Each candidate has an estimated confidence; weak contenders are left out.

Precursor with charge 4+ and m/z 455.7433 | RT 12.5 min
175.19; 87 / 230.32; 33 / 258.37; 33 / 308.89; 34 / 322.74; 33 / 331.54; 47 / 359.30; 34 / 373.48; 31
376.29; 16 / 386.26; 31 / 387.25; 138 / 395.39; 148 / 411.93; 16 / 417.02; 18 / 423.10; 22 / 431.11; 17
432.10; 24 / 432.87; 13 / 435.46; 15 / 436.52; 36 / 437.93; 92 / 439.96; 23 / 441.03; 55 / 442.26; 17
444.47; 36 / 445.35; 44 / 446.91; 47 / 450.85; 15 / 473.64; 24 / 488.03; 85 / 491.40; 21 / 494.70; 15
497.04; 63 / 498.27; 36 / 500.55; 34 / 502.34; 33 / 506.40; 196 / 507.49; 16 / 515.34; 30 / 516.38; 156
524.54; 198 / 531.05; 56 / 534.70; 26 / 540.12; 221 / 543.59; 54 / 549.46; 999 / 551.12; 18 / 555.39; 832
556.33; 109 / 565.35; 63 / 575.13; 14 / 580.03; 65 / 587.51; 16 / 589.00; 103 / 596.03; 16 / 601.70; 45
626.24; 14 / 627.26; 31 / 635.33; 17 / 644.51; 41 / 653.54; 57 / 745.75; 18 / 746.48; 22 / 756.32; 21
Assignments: y1 +R = 175.19, y4^2+ +QK(tmt)E = 395.39, y6^2+ +EE = 524.54, y7^2+ +E = 589.00, y8^2+ +E = 653.54, y9^3+ +R = 488.03, b1 +(tmt)-E = 359.30, b2 +R = 515.34, b6^2+ = 516.38, b8^3+ +QK(tmt) = 506.40, b9^3+ +E = 549.46
Candidates, best first:
- (tmt)-EREEEEQK(tmt)ER - 99%
Mods: a TMT 6/10/11-plex tag on the N-terminus and a TMT 6/10/11-plex tag on K8
Monoisotopic mass: 1818.9477 Da
Protein match: Apoptotic chromatin condensation inducer in the nucleus (Acin1, Q9JIX8)
Position in protein: 1253-1262
Protein's organism: Mus musculus
Precursor neutral mass: 1818.944 Da

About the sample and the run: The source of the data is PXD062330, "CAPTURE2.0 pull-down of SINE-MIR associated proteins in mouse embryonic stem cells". The sample was taken from Mus musculus. Experimental condition: strain: embryonic stem cells; material: cells; extract: CAPTURE2.0 biotin pull-down (biotinylated dCas9 with MIR-targeting sgRNAs). For digestion, trypsin was used. Which instrument and fragmentation? Orbitrap Eclipse and CID. Fragments were measured at unit resolution, so match them within 0.5 m/z.